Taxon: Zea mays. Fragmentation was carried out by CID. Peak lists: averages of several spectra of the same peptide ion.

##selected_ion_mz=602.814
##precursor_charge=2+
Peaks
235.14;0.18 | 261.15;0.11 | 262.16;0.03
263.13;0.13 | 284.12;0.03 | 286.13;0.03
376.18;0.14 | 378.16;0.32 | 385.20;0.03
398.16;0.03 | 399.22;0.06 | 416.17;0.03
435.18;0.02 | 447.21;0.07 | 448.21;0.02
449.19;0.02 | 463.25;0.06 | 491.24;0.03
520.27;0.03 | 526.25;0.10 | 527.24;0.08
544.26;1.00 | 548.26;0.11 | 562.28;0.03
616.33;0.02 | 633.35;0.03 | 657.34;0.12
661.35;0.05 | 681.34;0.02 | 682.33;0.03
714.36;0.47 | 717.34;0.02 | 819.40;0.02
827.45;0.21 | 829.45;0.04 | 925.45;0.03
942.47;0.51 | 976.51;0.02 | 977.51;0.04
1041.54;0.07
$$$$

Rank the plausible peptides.
YVDIGIPAN[+0.9840]NK (95%)

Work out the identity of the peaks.
235.14 = a2 | 261.15 = y2 | 263.13 = b2 | 284.12 = int(PAN[+0.9840]) | 286.13 = int(DIG) | 376.18 = y3 | 378.16 = b3 | 385.20 = int(VDIG) | 398.16 = int(PAN[+0.9840]N) | 399.22 = int(DIGI) | 447.21 = y4 | 448.21 = y4 isotope | 463.25 = a4 | 491.24 = b4 | 520.27 = a5 | 527.24 = y5-NH3 | 544.26 = y5 | 548.26 = b5 | 633.35 = a6 | 657.34 = y6 | 661.35 = b6 | 714.36 = y7 | 827.45 = y8 | 925.45 = y9-NH3 | 942.47 = y9 | 1041.54 = y10

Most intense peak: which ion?
Ion: y5. m/z: 544.26. Corresponds to the last 5 residues (PANNK), charge 1+.